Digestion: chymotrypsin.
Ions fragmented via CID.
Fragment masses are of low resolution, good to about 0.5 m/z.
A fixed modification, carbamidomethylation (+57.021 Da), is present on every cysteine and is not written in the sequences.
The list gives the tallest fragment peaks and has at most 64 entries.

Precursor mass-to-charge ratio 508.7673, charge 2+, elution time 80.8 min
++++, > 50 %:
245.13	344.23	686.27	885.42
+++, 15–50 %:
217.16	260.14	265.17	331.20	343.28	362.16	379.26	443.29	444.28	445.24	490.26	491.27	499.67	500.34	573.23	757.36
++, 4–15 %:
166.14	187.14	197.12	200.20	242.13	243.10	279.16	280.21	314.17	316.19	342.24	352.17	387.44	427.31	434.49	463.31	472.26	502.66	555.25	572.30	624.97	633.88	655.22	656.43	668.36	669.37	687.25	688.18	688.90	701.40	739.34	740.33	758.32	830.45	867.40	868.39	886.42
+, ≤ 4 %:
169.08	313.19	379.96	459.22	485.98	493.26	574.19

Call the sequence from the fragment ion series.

The precursor's neutral mass is 1015.520 Da, given m/z 508.7673 and charge 2+.

Starting from water plus a proton (19.018), the y series reads from the C-terminus:
y2 260.14: +241.12 = tentatively K/Q + L/I, order unknown
y3 331.20: +71.06 = A
y4 444.28: +113.08 = L/I
y5 572.30: +128.02 = K/Q
y6 701.40: +129.10 = E
y7 830.45: +129.05 = E
How far from the last y ion to MH+? 186.08 = tentatively W, or A + D, or E + G, or S + V, order unknown

Beginning at a proton (1.007), read the b ions from the N-terminus:
b? 187.14: +186.13 = tentatively W, or A + D, or E + G, or S + V, order unknown
b? 316.19: +129.05 = E
b? 573.23: +257.04 = tentatively A + W, or C(+57.02) + P, or E + K/Q, or R + T, order unknown
b? 686.27: +113.04 = L/I
b? 757.36: +71.09 = A
b? 885.42: +128.06 = K/Q
From the final b ion to the full peptide (MH+, water subtracted): 113.10 = L/I

So far the sequence reads <186.13>EE(K/Q)LA(K/Q)L, with masses in place of the unread parts. I and L are not distinguished.

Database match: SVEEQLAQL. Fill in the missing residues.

SV accounts for the 186.13 gap (calc. 186.100).
The whole peptide comes to 1015.519 Da, against 1015.520 measured.

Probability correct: 99%
Peak assignments:
y2+	260.14
y3+	331.20
y4+	444.28
y5+	572.30
y6+	701.40
y7+	830.45
b2+	187.14
b3+	316.19
b5+	573.23
b6+	686.27
b7+	757.36
b8+	885.42
y2-H2O+	242.13
y3-H2O+	313.19
y3-NH3+	314.17
b2-H2O+	169.08
b6-H2O+	668.36
b7-H2O+	739.34
b8-H2O+	867.40
b8-NH3+	868.39
parent-H2O++	499.67
b5+ M+1	574.19
b6+ M+1	687.25
b7+ M+1	758.32
b8+ M+1	886.42